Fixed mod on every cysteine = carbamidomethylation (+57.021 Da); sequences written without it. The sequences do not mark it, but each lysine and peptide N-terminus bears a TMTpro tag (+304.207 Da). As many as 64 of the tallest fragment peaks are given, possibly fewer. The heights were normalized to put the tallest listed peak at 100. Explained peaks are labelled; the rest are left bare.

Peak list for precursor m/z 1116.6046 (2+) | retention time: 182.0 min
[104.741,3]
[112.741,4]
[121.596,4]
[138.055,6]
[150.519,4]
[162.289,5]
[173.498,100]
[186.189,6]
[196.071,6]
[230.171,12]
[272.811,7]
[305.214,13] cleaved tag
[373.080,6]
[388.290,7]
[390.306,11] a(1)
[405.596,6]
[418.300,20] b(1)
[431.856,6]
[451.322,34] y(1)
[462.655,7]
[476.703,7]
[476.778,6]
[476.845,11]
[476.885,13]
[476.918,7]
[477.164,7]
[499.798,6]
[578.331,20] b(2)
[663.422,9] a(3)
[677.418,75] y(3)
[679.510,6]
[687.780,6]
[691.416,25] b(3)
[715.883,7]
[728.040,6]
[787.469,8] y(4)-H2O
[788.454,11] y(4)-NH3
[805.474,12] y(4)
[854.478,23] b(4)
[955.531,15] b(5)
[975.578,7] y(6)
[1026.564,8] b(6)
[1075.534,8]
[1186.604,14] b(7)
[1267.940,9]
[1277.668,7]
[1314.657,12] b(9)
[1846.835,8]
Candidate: LCLYTACAGIQPEK
Probability: 0.99
Alternatives: -
Modified residues: only the fixed ones; Monoisotopic mass: 2231.1939 Da; Error: +0.3 ppm; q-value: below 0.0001; Precursor neutral mass: 2231.195 Da; Residues whose order the peaks leave open: P12-E13

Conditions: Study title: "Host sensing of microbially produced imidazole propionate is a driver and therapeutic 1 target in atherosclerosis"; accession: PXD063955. The material is from Mus musculus. The digestion used trypsin. Spectra were recorded on Orbitrap Fusion using HCD fragmentation.